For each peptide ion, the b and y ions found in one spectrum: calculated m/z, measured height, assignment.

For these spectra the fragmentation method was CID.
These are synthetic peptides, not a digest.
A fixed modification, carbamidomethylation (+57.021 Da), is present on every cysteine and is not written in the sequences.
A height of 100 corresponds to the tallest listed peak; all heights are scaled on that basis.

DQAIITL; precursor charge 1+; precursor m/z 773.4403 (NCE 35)
541.298  100% [b5]; 428.214  70% [b4]; 642.346  66% [b6]; 315.130  33% [b3]
244.093  10% [b2]; 459.318  3% [y4]; 530.355  3% [y5]

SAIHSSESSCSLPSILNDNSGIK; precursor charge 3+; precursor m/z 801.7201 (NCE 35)
579.312  100% [y11²⁺]; 1157.616  82% [y11]; 1158.560  47% [y22²⁺]; 860.447  40% [y8]
1246.537  37% [b12]; 623.772  34% [b12²⁺]; 747.363  34% [y7]; 1129.024  28% [b22²⁺]
772.357  26% [b15²⁺]; 828.898  18% [b16²⁺]; 1060.563  9% [y10]; 886.390  8% [b9]
973.531  8% [y9]; 567.230  7% [b11²⁺]; 633.320  7% [y6]; 715.814  7% [b14²⁺]
943.433  6% [b18²⁺]; 1133.453  6% [b11]; 635.854  5% [y12²⁺]; 1000.455  5% [b19²⁺]
518.293  4% [y5]; 672.298  4% [b13²⁺]; 759.385  4% [y14²⁺]; 885.920  4% [b17²⁺]
1043.971  4% [b20²⁺]; 712.326  3% [b7]; 1046.421  3% [b10]; 404.250  2% [y4]
583.283  2% [b6]; 679.370  2% [y13²⁺]; 846.417  2% [y16²⁺]; 997.970  2% [y19²⁺]
1072.482  2% [b21²⁺]; 317.218  1% [y3]; 430.727  1% [y8²⁺]; 496.251  1% [b5]
1343.590  1% [b13]

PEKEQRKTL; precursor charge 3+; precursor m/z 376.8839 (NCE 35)
451.775  100% [y7²⁺]; 323.206  98% [y5²⁺]; 516.296  94% [y8²⁺]; 448.751  52% [b7²⁺]
484.240  48% [b4]; 499.275  31% [b8²⁺]; 517.346  27% [y4]; 227.103  19% [b2]
355.198  15% [b3]; 233.150  8% [y2]; 132.102  6% [y1]; 387.727  4% [y6²⁺]
384.704  2% [b6²⁺]

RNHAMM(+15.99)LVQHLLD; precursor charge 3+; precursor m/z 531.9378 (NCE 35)
674.342  100% [b11²⁺]; 617.800  75% [b10²⁺]; 379.165  55% [b6²⁺]; 730.884  50% [b12²⁺]
625.330  48% [y5]; 497.272  45% [y4]; 479.247  37% [b4]; 549.271  37% [b9²⁺]
435.707  33% [b7²⁺]; 485.241  23% [b8²⁺]; 419.245  17% [y7²⁺]; 610.288  17% [b5]
724.399  17% [y6]; 247.129  15% [y2]; 305.648  15% [b5²⁺]; 837.483  15% [y7]
240.127  12% [b4²⁺]; 408.210  12% [b3]; 492.763  12% [y8²⁺]; 313.169  10% [y5²⁺]
558.283  8% [y9²⁺]; 984.518  8% [y8]; 271.151  5% [b2]; 360.213  5% [y3]
362.703  5% [y6²⁺]; 593.802  5% [y10²⁺]; 662.331  5% [y11²⁺]; 719.352  5% [y12²⁺]
757.323  5% [b6]; 1097.534  5% [b9]; 870.407  2% [b7]

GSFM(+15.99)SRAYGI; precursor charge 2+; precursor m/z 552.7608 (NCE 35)
916.398  100% [b8]; 480.734  59% [y8²⁺]; 753.335  45% [b7]; 487.213  34% [b9²⁺]
458.703  31% [b8²⁺]; 189.123  30% [y2]; 352.187  27% [y3]; 666.357  27% [y6]
682.298  22% [b6]; 813.392  20% [y7]; 973.420  19% [b9]; 423.224  10% [y4]
439.165  8% [b4]; 579.325  8% [y5]; 526.197  6% [b5]; 292.129  4% [b3]
524.250  3% [y9²⁺]; 377.171  2% [b7²⁺]; 407.200  2% [y7²⁺]; 960.461  2% [y8]
333.682  1% [y6²⁺]